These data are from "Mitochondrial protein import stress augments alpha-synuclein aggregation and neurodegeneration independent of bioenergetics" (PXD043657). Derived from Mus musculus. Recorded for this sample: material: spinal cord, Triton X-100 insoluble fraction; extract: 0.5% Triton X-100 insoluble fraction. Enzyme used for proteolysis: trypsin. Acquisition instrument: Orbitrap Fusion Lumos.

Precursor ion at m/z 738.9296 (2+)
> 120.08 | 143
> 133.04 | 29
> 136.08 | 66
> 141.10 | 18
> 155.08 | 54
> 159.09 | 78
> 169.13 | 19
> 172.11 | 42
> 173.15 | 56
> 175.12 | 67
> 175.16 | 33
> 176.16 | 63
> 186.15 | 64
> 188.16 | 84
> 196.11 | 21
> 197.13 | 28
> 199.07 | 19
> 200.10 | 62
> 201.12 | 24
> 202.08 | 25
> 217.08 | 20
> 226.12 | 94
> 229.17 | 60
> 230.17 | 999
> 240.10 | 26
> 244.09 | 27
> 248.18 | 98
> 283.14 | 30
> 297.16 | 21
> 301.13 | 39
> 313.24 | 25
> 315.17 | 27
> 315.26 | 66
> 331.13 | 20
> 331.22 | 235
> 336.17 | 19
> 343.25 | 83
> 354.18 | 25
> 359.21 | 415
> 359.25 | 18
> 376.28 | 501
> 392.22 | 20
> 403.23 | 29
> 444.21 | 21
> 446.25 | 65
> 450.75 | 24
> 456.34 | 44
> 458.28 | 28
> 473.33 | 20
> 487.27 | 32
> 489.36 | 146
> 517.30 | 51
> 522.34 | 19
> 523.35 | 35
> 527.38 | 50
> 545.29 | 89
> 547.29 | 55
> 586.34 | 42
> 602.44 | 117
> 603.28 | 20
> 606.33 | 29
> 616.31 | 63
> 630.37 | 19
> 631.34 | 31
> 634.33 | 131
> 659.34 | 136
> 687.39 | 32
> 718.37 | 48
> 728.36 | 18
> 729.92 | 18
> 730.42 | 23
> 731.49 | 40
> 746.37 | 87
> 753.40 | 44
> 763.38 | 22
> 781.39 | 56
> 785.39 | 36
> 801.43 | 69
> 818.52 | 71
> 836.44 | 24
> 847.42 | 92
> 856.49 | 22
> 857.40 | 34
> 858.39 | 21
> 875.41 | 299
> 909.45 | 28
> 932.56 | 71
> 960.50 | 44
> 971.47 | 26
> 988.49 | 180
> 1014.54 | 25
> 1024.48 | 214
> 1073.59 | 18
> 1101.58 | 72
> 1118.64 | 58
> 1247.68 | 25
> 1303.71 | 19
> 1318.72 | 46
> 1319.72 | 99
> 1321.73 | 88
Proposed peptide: [TMT6plex]-EWNSELIK[TMT6plex], confident
PTMs: a TMT 6/10/11-plex tag on the N-terminus and a TMT 6/10/11-plex tag on K8
Molecular formula: C62[13C]8H111N13[15N]2O19
Calculated monoisotopic mass: 1475.8390 Da
Error: +3.8 ppm
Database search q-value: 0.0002
Protein match: Actin-associated protein FAM107A (Fam107a, Q78TU8)
Neutral mass: 1475.845 Da
Peak identities: 376.28 -> y1 +K[TMT6plex], 489.36 -> y2 +I, 602.44 -> y3 +L, 731.49 -> y4 +E, 818.52 -> y5 +S, 932.56 -> y6 +N, 1118.64 -> y7 +W, 359.21 -> b1 +[TMT6plex]-E, 545.29 -> b2 +W, 659.34 -> b3 +N, 746.37 -> b4 +S, 875.41 -> b5 +E, 988.49 -> b6 +L, 1101.58 -> b7 +I, 359.25 -> y1-NH3, 728.36 -> b4-H2O, 857.40 -> b5-H2O, 858.39 -> b5-NH3, 971.47 -> b6-NH3, 331.22 -> a1, 517.30 -> a2, 631.34 -> a3, 718.37 -> a4, 847.42 -> a5, 960.50 -> a6, 1073.59 -> a7, 729.92 -> precursor-H2O^2+, 730.42 -> precursor-NH3^2+, 331.13 -> int. NSE, 444.21 -> int. NSEL, 159.09 -> imm. W, 230.17 -> tag ion